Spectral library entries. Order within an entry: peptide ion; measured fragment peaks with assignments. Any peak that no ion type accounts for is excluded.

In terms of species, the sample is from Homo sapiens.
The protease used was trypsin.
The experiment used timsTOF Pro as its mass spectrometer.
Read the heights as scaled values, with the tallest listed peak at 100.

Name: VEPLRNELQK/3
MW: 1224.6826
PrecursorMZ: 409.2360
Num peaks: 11
388.255 6 y3
531.290 12 b9-H2O^2
554.811 16 y9-H2O^2
610.332 98 int. PLRNE
723.414 81 int. PLRNEL
770.416 11 y6-NH3
787.440 14 y6
900.518 8 y7
980.546 30 y8-NH3
997.581 100 y8
1126.618 18 y9
Conf.: 0.99

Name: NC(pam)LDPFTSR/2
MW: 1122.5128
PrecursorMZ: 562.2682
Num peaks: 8
346.175 6 y3-NH3
402.174 6 b3
473.238 2 int. LDPF
510.274 3 y4
589.314 5 y5-H2O
607.321 100 y5
722.350 27 y6
835.429 30 y7
Conf.: 0.98